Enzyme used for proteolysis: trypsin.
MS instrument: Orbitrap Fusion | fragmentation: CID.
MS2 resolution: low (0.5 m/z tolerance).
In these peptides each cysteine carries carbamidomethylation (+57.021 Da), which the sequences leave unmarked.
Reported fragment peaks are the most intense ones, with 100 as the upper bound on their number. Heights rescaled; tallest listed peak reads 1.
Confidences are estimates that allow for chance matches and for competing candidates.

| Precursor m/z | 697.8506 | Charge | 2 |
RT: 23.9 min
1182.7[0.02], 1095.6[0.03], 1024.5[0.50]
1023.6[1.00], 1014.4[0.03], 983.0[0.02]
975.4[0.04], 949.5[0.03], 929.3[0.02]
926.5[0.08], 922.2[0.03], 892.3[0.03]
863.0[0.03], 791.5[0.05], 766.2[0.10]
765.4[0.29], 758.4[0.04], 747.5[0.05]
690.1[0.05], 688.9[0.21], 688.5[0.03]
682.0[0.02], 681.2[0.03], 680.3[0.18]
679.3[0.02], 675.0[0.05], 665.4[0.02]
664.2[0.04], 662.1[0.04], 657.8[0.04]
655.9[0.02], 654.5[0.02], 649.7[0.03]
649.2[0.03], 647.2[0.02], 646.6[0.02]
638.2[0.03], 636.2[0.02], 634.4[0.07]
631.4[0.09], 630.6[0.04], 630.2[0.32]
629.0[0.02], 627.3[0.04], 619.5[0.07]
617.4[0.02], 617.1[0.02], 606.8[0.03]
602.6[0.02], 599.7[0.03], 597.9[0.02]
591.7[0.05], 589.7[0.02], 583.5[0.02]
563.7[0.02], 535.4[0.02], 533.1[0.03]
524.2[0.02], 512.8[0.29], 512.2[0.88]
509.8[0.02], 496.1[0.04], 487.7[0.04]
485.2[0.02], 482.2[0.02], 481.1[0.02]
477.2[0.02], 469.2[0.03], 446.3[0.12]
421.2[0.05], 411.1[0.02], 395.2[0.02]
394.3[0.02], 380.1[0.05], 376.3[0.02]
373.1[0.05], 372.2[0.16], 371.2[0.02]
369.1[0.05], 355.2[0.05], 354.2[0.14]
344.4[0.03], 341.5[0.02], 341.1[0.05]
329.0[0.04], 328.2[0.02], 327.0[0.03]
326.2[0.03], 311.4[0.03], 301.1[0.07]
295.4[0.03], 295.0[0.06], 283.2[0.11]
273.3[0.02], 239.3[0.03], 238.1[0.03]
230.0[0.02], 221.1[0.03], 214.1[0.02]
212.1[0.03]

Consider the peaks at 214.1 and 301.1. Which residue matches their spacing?
The step is 87.0; serine (S) has residue mass 87.0 and matches it.

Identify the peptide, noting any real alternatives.
AAASAPPAQPSPSSR
Confidence in the match: 0.99

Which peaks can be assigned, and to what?
214.1 (b3), 283.2 (b4-H2O), 301.1 (b4), 354.2 (b5-H2O), 372.2 (b5), 373.1 (b5 M+1), 446.3 (y4), 512.2 (y10++), 630.2 (y6), 688.9 (prec-H2O++), 758.4 (y7), 765.4 (b9), 766.2 (b9 M+1), 926.5 (y9), 949.5 (b11), 1023.6 (y10), 1024.5 (y10 M+1)